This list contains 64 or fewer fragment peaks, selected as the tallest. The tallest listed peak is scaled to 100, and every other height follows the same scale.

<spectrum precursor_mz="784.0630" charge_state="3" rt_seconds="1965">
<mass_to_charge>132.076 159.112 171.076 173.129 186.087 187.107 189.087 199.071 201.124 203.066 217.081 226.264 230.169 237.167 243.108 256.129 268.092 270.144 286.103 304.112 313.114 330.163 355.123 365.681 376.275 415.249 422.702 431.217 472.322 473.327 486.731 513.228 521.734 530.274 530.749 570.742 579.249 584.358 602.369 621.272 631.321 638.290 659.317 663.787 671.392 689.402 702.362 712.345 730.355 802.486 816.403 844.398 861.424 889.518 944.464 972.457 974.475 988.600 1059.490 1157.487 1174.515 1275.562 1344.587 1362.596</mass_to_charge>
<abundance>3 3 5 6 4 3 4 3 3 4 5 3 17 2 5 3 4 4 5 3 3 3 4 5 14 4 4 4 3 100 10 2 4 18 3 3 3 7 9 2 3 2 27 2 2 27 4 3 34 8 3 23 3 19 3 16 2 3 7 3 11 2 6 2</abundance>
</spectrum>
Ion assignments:
473.327	y2
730.355	b5
689.402	y4
659.317	b4
844.398	b6
889.518	y6
530.274	b3
230.169	cleaved tag
972.457	b7
376.275	y1
1174.515	b9
602.369	y3
802.486	y5
1059.490	b8
584.358	y3-H2O
173.129	int SL-CO
1344.587	b11-H2O
171.076	int TS-H2O
217.081	int DT
243.108	int NQ
286.103	int SDT-H2O
186.087	int AN
415.249	b2
189.087	int TS
203.066	int SD
702.362	a5
712.345	b5-H2O
201.124	int SL
816.403	a6
330.163	int LSE
199.071	int DT-H2O
1157.487	b9-NH3
187.107	int SV
159.112	int SV-CO
304.112	int SDT
944.464	a7
631.321	a4
1362.596	b11
237.167	y2 2+
1275.562	b10
671.392	y4-H2O
Interpretation: [TMT6plex]-ANDEANQSDTSVSLSEPK[TMT6plex] (99%)
Modified residues: a TMT 6/10/11-plex tag on the N-terminus and a TMT 6/10/11-plex tag on K18
Formula: C91[13C]8H162N24[15N]2O39
Precursor error: -1.3 ppm
Matched intensity: 84%
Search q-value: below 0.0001
Observed mass: 2349.167 Da
Residues whose order the peaks leave open: A1-N2

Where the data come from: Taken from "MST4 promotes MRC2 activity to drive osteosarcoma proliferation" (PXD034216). Sample origin: Homo sapiens. Sample conditions: strain: SaOS-2; material: osteosarcoma cells; tmt mix: MST4 overexpression and empty vector control, three replicates each. The sample was digested using trypsin. Spectra from Orbitrap Fusion, fragmentation method HCD.